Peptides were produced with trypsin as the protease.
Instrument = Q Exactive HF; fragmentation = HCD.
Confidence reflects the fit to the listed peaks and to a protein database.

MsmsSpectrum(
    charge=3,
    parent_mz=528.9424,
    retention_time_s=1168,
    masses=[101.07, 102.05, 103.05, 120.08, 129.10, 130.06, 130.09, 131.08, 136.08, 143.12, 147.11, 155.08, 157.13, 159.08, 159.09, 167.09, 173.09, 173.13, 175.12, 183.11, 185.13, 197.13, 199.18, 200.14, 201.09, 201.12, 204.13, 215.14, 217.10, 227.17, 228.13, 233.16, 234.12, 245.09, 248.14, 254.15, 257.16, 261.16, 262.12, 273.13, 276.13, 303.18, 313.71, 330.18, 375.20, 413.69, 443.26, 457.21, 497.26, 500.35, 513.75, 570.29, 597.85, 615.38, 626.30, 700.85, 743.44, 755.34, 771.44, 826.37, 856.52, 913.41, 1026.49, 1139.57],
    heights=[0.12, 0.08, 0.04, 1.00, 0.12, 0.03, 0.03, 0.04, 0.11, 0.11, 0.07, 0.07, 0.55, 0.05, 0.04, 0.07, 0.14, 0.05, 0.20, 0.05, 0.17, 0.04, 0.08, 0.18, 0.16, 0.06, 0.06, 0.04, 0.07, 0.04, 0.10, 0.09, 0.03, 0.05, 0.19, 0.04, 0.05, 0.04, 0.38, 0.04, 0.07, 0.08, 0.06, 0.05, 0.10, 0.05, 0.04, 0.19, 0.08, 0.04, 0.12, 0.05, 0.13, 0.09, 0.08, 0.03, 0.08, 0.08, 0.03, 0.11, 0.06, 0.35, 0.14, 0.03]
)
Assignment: ALFNLLSAEEH(+57.02)QR [0.90]
Calculated mass: 1583.8056 Da
Precursor mass error: -0.1 ppm
Backbone bonds with an ion: 10 of 12
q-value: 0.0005
Precursor neutral mass: 1583.805 Da
Fragment ions: 175.12 = y1, 303.18 = y2, 497.26 = y3, 626.30 = y4, 755.34 = y5, 826.37 = y6, 413.69 = y6 2+, 913.41 = y7, 457.21 = y7 2+, 1026.49 = y8, 513.75 = y8 2+, 1139.57 = y9, 570.29 = y9 2+, 700.85 = y11 2+, 185.13 = b2, 157.13 = a2, 131.08 = int(SA-CO), 159.08 = int(SA), 173.09 = int(AE-CO), 173.13 = int(LS-CO), 183.11 = int(LS-H2O), 199.18 = int(LL-CO), 200.14 = int(NL-CO), 201.09 = int(AE), 201.12 = int(LS), 227.17 = int(LL), 228.13 = int(NL), 233.16 = int(LF-CO), 234.12 = int(FN-CO), 261.16 = int(LF), 262.12 = int(FN), 375.20 = int(LFN), 101.07 = imm. Q, 102.05 = imm. E, 120.08 = imm. F